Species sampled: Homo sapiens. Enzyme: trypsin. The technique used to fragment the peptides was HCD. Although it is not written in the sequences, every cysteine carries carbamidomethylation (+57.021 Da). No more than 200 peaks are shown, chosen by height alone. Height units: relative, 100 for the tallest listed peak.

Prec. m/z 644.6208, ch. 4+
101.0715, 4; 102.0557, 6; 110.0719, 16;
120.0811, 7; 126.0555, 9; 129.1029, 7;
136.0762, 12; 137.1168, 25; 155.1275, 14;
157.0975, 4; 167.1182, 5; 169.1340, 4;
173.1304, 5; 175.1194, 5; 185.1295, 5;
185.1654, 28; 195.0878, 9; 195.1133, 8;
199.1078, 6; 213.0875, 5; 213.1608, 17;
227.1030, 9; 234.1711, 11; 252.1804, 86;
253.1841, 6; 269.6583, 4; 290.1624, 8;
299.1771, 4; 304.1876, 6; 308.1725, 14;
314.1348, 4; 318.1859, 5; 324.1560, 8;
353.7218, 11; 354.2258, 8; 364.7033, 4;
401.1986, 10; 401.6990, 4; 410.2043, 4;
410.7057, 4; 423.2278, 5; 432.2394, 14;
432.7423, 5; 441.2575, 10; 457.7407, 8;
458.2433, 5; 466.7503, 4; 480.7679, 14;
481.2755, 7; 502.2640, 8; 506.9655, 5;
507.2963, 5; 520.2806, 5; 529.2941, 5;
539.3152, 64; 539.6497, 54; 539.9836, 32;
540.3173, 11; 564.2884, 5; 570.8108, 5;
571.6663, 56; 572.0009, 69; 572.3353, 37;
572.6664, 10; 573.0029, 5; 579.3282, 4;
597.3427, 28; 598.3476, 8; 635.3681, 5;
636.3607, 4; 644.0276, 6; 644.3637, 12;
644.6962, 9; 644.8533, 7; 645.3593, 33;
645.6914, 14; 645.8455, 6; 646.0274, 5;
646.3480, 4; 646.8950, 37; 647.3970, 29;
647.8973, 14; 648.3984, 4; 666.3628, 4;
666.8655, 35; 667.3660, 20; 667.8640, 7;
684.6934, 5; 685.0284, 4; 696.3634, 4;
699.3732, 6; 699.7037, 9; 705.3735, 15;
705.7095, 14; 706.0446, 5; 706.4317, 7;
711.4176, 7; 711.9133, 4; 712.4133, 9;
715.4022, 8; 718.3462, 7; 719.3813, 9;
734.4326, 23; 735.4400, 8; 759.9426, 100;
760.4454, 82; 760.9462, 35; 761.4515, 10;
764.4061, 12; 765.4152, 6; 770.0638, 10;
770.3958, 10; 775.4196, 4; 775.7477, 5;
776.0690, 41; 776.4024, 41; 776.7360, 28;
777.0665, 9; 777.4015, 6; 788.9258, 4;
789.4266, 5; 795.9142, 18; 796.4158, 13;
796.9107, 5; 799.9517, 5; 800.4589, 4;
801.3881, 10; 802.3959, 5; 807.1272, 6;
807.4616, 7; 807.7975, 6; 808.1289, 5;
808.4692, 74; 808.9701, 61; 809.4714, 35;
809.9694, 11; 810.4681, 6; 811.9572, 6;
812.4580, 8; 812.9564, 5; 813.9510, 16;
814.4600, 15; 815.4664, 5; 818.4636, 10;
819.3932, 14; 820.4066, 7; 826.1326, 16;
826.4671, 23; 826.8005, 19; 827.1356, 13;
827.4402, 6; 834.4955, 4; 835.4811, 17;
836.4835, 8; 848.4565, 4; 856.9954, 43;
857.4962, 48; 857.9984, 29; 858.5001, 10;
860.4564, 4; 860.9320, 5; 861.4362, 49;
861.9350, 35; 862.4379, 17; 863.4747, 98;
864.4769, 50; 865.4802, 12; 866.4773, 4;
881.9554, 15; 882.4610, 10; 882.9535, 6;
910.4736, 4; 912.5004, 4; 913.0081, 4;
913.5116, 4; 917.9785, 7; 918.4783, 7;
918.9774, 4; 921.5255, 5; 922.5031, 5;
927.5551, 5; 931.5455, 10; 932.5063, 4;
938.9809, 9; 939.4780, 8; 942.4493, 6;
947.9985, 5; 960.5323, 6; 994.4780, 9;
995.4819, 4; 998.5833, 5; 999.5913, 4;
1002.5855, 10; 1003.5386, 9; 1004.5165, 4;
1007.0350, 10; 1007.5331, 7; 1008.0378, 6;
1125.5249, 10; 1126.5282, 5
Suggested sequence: VGQRPPVEPPPEPTLLALQRPQR
Assignment confidence: 0.99
Modified residues: none; Intensity explained: 52%; Organism: Homo sapiens; Neutral mass: 2574.454 Da
Labelled peaks: 101.0715 [immonium Q]; 102.0557 [immonium E]; 129.1029 [a2]; 157.0975 [b2]; 167.1182 [int. PP-CO]; 175.1194 [y1]; 185.1295 [int. LA]; 195.1133 [int. PP]; 199.1078 [int. PT]; 227.1030 [int. EP]; 269.6583 [b5^2+]; 318.1859 [b6^2+]; 324.1560 [int. EPP]; 423.2278 [int. PPVE]; 432.2394 [b8^2+]; 432.7423 [b8^2+ isotope]; 441.2575 [b4]; 480.7679 [b9^2+]; 506.9655 [y13^3+]; 507.2963 [y13^3+ isotope]; 520.2806 [int. PPVEP]; 529.2941 [b10^2+]; 539.3152 [y14^3+]; 539.6497 [y14^3+ isotope]; 539.9836 [y14^3+ 2nd isotope]; 540.3173 [y14^3+ 3rd isotope]; 571.6663 [y15^3+]; 572.0009 [y15^3+ isotope]; 572.3353 [y15^3+ 2nd isotope]; 572.6664 [y15^3+ 3rd isotope]; 635.3681 [b6]; 646.8950 [y11^2+]; 647.3970 [y11^2+ isotope]; 647.8973 [y11^2+ 2nd isotope]; 648.3984 [y11^2+ 3rd isotope]; 711.4176 [y12^2+]; 711.9133 [y12^2+ isotope]; 734.4326 [b7]; 735.4400 [b7 isotope]; 759.9426 [y13^2+]; 760.4454 [y13^2+ isotope]; 760.9462 [y13^2+ 2nd isotope]; 761.4515 [y13^2+ 3rd isotope]; 788.9258 [b15-H2O^2+]; 789.4266 [b15-NH3^2+]; 799.9517 [y14-NH3^2+]; 800.4589 [y14-NH3^2+ isotope]; 807.1272 [y21^3+]; 807.4616 [y21^3+ isotope]; 807.7975 [y21^3+ 2nd isotope]; 808.1289 [y21^3+ 3rd isotope]; 808.4692 [y14^2+]; 808.9701 [y14^2+ isotope]; 809.4714 [y14^2+ 2nd isotope]; 809.9694 [y14^2+ 3rd isotope]; 826.1326 [y22^3+]; 826.4671 [y22^3+ isotope]; 826.8005 [y22^3+ 2nd isotope]; 827.1356 [y22^3+ 3rd isotope]; 835.4811 [a8]; 836.4835 [a8 isotope]; 856.9954 [y15^2+]; 857.4962 [y15^2+ isotope]; 857.9984 [y15^2+ 2nd isotope]; 858.5001 [y15^2+ 3rd isotope]; 863.4747 [b8]; 864.4769 [b8 isotope]; 865.4802 [b8 2nd isotope]; 866.4773 [b8 3rd isotope]; 921.5255 [y16^2+]; 960.5323 [b9]